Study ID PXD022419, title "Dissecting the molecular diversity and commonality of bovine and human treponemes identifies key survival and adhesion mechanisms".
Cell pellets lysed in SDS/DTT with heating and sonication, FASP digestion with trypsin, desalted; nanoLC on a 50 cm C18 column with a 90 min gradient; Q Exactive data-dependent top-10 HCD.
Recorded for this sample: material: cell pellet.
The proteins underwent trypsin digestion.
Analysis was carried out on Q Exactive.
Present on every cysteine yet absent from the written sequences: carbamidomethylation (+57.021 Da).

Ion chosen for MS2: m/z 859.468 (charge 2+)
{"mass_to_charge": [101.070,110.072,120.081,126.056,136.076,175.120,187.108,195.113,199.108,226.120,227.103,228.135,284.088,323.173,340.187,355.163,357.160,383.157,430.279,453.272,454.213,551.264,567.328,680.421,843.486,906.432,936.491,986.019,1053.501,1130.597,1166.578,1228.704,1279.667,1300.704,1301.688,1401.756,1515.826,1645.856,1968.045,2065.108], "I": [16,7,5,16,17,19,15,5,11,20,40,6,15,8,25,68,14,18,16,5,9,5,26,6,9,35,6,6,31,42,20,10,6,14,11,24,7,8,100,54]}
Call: VLPEIIFPENYVER - 90%
Molecular formula: C81H124N18O23
Calculated monoisotopic mass: 1716.9087 Da
Cleavages seen: 5 of 13
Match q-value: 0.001
Protein match: Flagellar basal-body rod protein FlgG (flgG, A0A0B7GX41)
Location: 136-149
Observed mass: 1716.921 Da
Residues whose order the peaks leave open: V1-E4, P8-E13
Ions assigned:
120.081 → imm F
136.076 → imm Y
175.120 → y1+
906.432 → y7+
1053.501 → y8+
1166.578 → y9+
1279.667 → y10+